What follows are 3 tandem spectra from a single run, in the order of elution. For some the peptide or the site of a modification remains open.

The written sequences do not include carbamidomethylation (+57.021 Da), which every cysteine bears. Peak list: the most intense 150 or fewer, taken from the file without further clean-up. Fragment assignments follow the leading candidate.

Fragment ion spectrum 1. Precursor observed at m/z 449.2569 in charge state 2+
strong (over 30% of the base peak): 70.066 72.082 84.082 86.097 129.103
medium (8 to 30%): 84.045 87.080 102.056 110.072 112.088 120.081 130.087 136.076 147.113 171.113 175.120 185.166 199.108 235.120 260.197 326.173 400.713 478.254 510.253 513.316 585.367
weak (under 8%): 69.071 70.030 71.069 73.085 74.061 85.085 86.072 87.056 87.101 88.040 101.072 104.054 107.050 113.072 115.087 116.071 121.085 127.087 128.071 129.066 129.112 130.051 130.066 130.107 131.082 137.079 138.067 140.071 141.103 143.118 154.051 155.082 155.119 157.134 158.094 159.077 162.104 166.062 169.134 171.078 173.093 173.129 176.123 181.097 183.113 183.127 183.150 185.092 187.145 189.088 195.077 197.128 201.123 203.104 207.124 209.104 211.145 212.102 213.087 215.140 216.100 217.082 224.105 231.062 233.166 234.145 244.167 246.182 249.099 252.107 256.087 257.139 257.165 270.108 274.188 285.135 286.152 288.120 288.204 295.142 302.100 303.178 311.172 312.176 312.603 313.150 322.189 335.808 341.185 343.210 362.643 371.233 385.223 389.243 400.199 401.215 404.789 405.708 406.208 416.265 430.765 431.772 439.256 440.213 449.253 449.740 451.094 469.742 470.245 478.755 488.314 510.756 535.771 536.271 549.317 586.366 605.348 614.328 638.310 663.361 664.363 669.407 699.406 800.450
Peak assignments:
70.066	Imm-P
71.069	Imm-P 13C
72.082	Imm-V
73.085	Imm-V 13C
74.061	Imm-T
84.045	Imm-E-18
84.082	Imm-K-17
85.085	Imm-K-17 13C
86.097	Imm-L/I
87.056	Imm-N
87.101	Imm-L/I 13C
102.056	Imm-E
129.103	y1-18
130.087	y1-17
147.113	y1
171.113	a2
181.097	b2-18
199.108	b2
260.197	y2
295.142	b3-18
311.172	NPV internal
312.176	NPV internal 13C
313.150	b3
326.173	PVE internal
371.233	y3-18
389.243	y3
439.256	PVEI internal
440.213	NPVE internal
488.314	y4
585.367	y5
586.366	y5 13C
638.310	b6
699.406	y6
800.450	y7
Best hit: PTNPVEIK
Confidence in the match: 0.75

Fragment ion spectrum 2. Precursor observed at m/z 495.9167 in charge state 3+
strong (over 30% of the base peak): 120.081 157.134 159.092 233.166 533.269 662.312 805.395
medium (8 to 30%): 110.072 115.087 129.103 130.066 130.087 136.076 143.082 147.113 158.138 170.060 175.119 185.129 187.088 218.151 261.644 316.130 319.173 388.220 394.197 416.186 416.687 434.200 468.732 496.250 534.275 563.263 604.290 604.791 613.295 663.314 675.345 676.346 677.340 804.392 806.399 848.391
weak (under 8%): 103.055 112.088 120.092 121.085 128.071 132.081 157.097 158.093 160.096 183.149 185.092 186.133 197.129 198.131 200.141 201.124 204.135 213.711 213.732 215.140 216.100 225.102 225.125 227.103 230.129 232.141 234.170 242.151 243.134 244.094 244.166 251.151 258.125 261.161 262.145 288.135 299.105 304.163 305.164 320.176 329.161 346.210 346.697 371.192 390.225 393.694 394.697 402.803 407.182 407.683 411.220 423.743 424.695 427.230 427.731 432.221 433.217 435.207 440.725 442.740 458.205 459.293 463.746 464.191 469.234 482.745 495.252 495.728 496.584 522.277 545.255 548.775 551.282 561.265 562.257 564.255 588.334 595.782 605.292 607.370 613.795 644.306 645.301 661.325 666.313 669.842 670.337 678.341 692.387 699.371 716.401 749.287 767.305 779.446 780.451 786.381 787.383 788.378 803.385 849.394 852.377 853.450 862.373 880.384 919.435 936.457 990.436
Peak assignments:
110.072	Imm-H
120.081	Imm-F
121.085	Imm-F 13C
129.103	y1-18
130.087	y1-17
147.113	y1
200.141	y2-18
201.124	y2-17
218.151	y2
233.166	a2
234.170	a2 13C
261.161	b2
346.210	y3
371.192	QQ[+0.9840]L internal
427.230	y7^2
427.731	y7^2 13C
459.293	y4
482.745	y8-18^2
548.775	y9^2
562.257	b9-17^2
588.334	y5
604.290	y10-18^2
604.791	y10-18^2 13C
605.292	y10-18^2 13C2
613.295	y10^2
613.795	y10^2 13C
661.325	b11-18^2
669.842	y11^2
699.371	y6-17
716.401	y6
853.450	y7
Best hit: FLENEHQQ[+0.9840]LQAK
Confidence in the match: 0.90
Other candidates: FLENEHQ[+0.9840]QLQAK [0.05]
Same sequence; the site is what is uncertain.

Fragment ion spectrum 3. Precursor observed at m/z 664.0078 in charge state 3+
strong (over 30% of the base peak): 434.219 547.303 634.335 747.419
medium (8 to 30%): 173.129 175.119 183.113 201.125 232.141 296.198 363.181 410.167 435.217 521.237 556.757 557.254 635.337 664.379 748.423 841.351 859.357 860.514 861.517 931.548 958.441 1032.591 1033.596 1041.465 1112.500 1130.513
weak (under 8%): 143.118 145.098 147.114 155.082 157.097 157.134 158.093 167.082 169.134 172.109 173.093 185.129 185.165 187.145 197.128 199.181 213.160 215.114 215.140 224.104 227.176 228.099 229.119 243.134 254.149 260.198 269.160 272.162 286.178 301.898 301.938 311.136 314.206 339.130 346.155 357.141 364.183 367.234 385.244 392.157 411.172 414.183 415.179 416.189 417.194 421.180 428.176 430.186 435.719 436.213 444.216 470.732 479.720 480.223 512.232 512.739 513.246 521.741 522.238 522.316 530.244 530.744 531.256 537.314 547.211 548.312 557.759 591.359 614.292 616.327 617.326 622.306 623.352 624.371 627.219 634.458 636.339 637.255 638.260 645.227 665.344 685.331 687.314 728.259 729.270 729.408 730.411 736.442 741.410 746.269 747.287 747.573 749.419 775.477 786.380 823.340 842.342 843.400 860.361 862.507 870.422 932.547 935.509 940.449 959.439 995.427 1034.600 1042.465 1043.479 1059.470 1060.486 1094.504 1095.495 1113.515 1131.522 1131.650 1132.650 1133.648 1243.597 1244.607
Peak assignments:
145.098	TA-28 internal
155.082	GP internal
157.134	AL-28 internal
158.093	y1-17
173.093	TA internal
173.129	VT-28 internal
175.119	y1
183.113	VT-18 internal
185.129	AL internal
185.165	IV-28 internal
187.145	TI-28 internal
197.128	TI-18 internal
199.181	LL-28 internal
201.125	VT internal
213.160	IV internal
215.114	y2-17
215.140	TI internal
227.176	LL internal
232.141	y2
254.149	VTA-18 internal
272.162	VTA internal
286.178	TAL internal
296.198	TIV-18 internal
314.206	TIV internal
339.130	b4-18
346.155	y3-17
357.141	b4
363.181	y3
364.183	y3 13C
385.244	IVTA internal
410.167	b5-18
411.172	b5-18 13C
417.194	y4-17
428.176	b5
434.219	y4
547.303	y5
548.312	y5 13C
616.327	y6-18
617.326	y6-18 13C
627.219	b7-18
634.335	y6
635.337	y6 13C
636.339	y6 13C2
645.227	b7
728.259	b8-18
729.408	y7-18
730.411	y7-18 13C
746.269	b8
747.419	y7
748.423	y7 13C
841.351	b9-18
859.357	b9
860.361	b9 13C
860.514	y8
861.517	y8 13C
931.548	y9
932.547	y9 13C
958.441	b10
959.439	b10 13C
1032.591	y10
1033.596	y10 13C
1034.600	y10 13C2
1041.465	b11-18
1042.465	b11-18 13C
1059.470	b11
1112.500	b12-18
1130.513	b12
1131.522	b12 13C
1131.650	y11
1132.650	y11 13C
1133.648	y11 13C2
1243.597	b13
1244.607	b13 13C
Best hit: DGPSAGCTIVTALLSLAMGR
Confidence in the match: 0.99

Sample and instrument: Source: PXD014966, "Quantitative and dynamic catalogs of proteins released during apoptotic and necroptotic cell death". Taxonomy: Homo sapiens. The study maps proteins released by human myeloid cells undergoing TNF-induced apoptosis or necroptosis using label-free proteomics in time-course experiments. These runs are total proteomes of cells treated with vehicle, a caspase inhibitor, or TNF plus a SMAC mimetic for 1 to 7 hours. Conditions of this sample: time: 7 h; method: label-free. Proteolysis was carried out with trypsin. Fragmentation was carried out by HCD.